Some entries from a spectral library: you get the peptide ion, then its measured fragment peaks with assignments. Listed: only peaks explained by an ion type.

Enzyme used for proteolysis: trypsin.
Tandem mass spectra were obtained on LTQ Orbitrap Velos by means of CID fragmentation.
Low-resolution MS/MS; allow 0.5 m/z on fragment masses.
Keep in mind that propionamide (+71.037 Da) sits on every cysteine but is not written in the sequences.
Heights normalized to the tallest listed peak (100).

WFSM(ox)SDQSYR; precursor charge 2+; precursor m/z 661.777
-----
* (306.09) 21 (a2)
* (334.16) 16 (b2)
* (338.16) 5 (y2)
* (425.25) 13 (y3)
* (486.40) 17 (y8-18^2+)
* (553.32) 14 (y4)
* (554.27) 3 (y4 isotope)
* (653.01) 67 (p-18^2+)
* (755.38) 19 (y6)
* (756.40) 5 (y6 isotope)
* (770.36) 6 (b6)
* (881.33) 5 (b7-17)
* (898.47) 4 (b7)
* (902.37) 11 (y7)
* (903.46) 5 (y7 isotope)
* (971.46) 6 (y8-18)
* (989.45) 100 (y8)
* (990.43) 33 (y8 isotope)
* (1136.44) 6 (y9)
* (1137.47) 5 (y9 isotope)
-----
Match probability: 99%

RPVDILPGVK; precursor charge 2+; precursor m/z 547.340
-----
* (226.27) 4 (a2)
* (254.16) 7 (b2)
* (382.27) 6 (y4-18)
* (400.33) 61 (y4)
* (401.34) 12 (y4 isotope)
* (468.33) 51 (b4)
* (513.41) 3 (y5)
* (538.26) 59 (p-18^2+)
* (581.44) 13 (b5)
* (582.56) 4 (b5 isotope)
* (626.52) 35 (y6)
* (627.58) 11 (y6 isotope)
* (676.49) 5 (b6-18)
* (694.52) 100 (b6)
* (695.51) 35 (b6 isotope)
* (741.59) 4 (y7)
* (848.58) 29 (b8)
* (849.60) 13 (b8 isotope)
* (919.72) 9 (y9-18 or a9)
* (937.64) 13 (y9)
* (938.76) 6 (y9 isotope)
* (947.68) 41 (b9)
* (948.68) 19 (b9 isotope)
-----
Match probability: 99%

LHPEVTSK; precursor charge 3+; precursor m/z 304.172
-----
* (129.14) 2 (y1-18)
* (147.10) 3 (y1)
* (168.08) 23 (y3^2+)
* (216.17) 4 (y2-18)
* (217.64) 10 (y4^2+)
* (234.19) 20 (y2)
* (239.20) 10 (b4^2+)
* (251.17) 27 (b2)
* (288.71) 38 (b5^2+)
* (298.17) 67 (p-18^3+)
* (330.72) 38 (y6^2+)
* (335.21) 100 (y3)
* (339.32) 19 (b6^2+)
* (399.32) 11 (y7^2+)
* (434.28) 9 (y4)
* (477.30) 43 (b4)
* (478.31) 6 (b4 isotope)
* (558.35) 3 (b5-18)
* (576.34) 14 (b5)
* (577.32) 2 (b5 isotope)
-----
Match probability: 99%